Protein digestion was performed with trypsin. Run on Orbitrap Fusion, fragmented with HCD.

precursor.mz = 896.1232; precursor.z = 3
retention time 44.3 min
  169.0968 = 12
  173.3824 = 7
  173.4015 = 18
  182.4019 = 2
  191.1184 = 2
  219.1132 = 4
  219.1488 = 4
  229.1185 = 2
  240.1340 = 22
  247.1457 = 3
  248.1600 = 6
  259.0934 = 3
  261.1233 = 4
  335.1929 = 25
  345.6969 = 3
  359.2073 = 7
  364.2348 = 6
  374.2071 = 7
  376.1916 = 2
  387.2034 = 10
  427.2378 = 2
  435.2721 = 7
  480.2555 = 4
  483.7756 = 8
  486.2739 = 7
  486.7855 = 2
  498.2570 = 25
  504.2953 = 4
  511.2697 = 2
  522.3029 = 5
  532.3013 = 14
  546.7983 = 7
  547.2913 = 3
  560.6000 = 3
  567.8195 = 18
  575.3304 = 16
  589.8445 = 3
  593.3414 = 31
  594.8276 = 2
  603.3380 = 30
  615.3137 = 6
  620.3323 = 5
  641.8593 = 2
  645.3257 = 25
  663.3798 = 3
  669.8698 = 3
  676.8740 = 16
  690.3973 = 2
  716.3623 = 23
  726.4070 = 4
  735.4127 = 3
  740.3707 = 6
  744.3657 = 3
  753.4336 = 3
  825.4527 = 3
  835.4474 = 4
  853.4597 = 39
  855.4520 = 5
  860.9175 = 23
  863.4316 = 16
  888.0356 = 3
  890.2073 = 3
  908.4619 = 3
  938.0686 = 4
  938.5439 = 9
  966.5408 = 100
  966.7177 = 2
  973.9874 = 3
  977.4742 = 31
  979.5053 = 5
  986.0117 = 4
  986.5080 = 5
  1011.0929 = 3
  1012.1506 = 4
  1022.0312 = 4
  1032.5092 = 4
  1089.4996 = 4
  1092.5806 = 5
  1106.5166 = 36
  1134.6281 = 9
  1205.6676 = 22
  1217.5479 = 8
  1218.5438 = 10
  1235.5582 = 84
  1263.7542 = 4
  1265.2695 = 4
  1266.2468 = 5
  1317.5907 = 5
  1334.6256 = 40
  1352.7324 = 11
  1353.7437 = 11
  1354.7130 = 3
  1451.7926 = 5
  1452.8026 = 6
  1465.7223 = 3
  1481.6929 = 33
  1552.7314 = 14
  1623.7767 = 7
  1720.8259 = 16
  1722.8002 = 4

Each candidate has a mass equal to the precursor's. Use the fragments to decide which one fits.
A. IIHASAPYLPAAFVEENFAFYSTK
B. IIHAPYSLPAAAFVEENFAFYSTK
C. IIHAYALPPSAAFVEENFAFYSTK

Candidate A.

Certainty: 0.99
Identified fragments:
y2: 248.1600
y3: 335.1929
y4: 498.2570
y5: 645.3257
y6: 716.3623
y7: 863.4316
y8: 977.4742
y9: 1106.5166
y10: 1235.5582
y11: 1334.6256
y12: 1481.6929
y13: 1552.7314
y14: 1623.7767
y15: 1720.8259
y15^2+: 860.9175
b3: 364.2348
b4: 435.2721
b5: 522.3029
b6: 593.3414
b7: 690.3973
b7^2+: 345.6969
b8: 853.4597
b8^2+: 427.2378
b9: 966.5408
b9^2+: 483.7756
b10^2+: 532.3013
b11: 1134.6281
b11^2+: 567.8195
b12: 1205.6676
b12^2+: 603.3380
b13: 1352.7324
b13^2+: 676.8740
b14: 1451.7926
b14^2+: 726.4070
b16^2+: 855.4520
b18^2+: 986.0117
y9-NH3: 1089.4996
y10-H2O: 1217.5479
y10-NH3: 1218.5438
y11-NH3: 1317.5907
y16-H2O^2+: 908.4619
b5-H2O: 504.2953
b6-H2O: 575.3304
b8-H2O: 835.4474
a9: 938.5439
int. AP: 169.0968
int. AF-CO: 191.1184
int. AF: 219.1132
int. FV-CO: 219.1488
int. VE: 229.1185
int. PAA: 240.1340
int. FV: 247.1457
int. EE: 259.0934
int. PY: 261.1233
int. PYL: 374.2071
int. PAAF: 387.2034
int. PAAFV: 486.2739
int. PAAFVE: 615.3137
b18^2+ iso1: 986.5080
b13 iso1: 1353.7437
b14 iso1: 1452.8026